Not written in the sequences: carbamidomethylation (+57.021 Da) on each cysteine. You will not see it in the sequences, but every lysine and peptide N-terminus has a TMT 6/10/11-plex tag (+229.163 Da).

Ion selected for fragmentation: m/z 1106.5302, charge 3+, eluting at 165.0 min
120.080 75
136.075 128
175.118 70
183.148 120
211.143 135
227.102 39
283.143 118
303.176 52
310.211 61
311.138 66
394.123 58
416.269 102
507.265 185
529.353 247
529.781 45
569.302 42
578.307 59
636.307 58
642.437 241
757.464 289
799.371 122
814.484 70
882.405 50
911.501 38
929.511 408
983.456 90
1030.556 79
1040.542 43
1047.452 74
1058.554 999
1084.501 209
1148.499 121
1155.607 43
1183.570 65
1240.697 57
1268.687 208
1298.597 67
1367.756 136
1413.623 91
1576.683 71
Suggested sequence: SVLLDGDEPLVYFYDDVTTM[+15.9949]YEGFQR
Reliability: 99%
Modifications: oxidation on M20 | Molecular formula: C148[13C]4H222N31[15N]O49S | Calculated mass: 3316.5689 Da | Share of listed intensity explained: 97% | Bonds covered: 17 of 25 | Protein: Long-chain-fatty-acid--CoA ligase (ACSL1, A0ABI7X0R7) | Position in protein: 73-98 | Species: Felis catus | Neutral mass: 3316.569 Da
Fragment annotation: imm F (120.08); imm Y (136.08); y1 (175.12); internal-PL-CO (183.15); internal-PL (211.14); internal-EP (227.10); internal-YF-CO (283.14); y2 (303.18); internal-PLV (310.21); internal-YF (311.14); internal-YDD (394.12); b2 (416.27); y4 (507.27); b3 (529.35); y5 (636.31); b4 (642.44); b5 (757.46); y6 (799.37); b6 (814.48); y7-CH4SO (882.41); b7-H2O (911.50); b7 (929.51); y8-CH4SO (983.46); a8 (1030.56); b8-H2O (1040.54); y8 (1047.45); b8 (1058.55); y9-CH4SO (1084.50); y9 (1148.50); b9 (1155.61); y10-CH4SO (1183.57); a10 (1240.70); b10 (1268.69); y11-CH4SO (1298.60); b11 (1367.76); y12-CH4SO (1413.62); y13-CH4SO (1576.68)

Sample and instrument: The biological source of the sample is Felis catus. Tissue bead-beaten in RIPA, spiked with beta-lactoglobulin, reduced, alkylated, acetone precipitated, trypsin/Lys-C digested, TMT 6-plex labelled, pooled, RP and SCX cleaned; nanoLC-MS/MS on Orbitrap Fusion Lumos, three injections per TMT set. The sample: material: kidney cortex. Enzyme used for proteolysis: trypsin. Instrument used: Orbitrap Fusion Lumos.